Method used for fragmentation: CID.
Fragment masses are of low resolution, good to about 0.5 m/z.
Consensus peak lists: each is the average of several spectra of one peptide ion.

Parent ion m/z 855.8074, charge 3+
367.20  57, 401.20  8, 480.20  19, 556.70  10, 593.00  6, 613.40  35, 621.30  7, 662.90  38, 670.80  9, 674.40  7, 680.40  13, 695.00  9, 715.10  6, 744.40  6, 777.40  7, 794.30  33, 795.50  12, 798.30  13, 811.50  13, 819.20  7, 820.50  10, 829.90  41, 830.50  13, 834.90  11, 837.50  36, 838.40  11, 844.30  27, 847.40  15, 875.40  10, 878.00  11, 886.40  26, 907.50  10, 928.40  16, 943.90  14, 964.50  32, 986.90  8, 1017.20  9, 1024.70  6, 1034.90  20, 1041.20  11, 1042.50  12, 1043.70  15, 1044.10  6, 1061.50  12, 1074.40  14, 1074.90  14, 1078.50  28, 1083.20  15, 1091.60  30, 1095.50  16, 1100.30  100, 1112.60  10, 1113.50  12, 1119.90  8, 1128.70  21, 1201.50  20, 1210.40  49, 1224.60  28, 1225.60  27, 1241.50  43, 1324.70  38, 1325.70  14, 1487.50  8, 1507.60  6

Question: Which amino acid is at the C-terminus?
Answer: K, lysine.

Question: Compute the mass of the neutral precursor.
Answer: Using (m/z − 1.00728) × 3, the mass is 2564.400 Da.

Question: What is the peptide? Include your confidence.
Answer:
#1 GPFVGNSLGVLALVYNGINSLIGYK 99%

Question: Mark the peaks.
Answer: y3 367.20; b4 401.20; y4 480.20; b12++ 556.70; b13++ 613.40; y11++ 621.30; b14++ 662.90; y12++ 670.80; y6 680.40; y7-NH3 777.40; y7 794.30; y15++ 819.20; b17++ 829.90; b18++ 886.40; y8 907.50; b10 928.40; b19++ 943.90; y9 964.50; b20++ 986.90; b21++ 1043.70; y10-NH3 1061.50; y10 1078.50; y21++ 1083.20; b12-NH3 1095.50; b22++ 1100.30; b12 1112.60; b23++ 1128.70; b24++ 1210.40; y11-NH3 1224.60; y11 1241.50; b14 1324.70; b14 iso1 1325.70

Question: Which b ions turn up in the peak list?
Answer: b4, b10, b12, b13, b14, b17, b18, b19, b20, b21, b22, b23 and b24.

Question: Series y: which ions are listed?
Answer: y3, y4, y6, y7, y8, y9, y10, y11, y12, y15 and y21.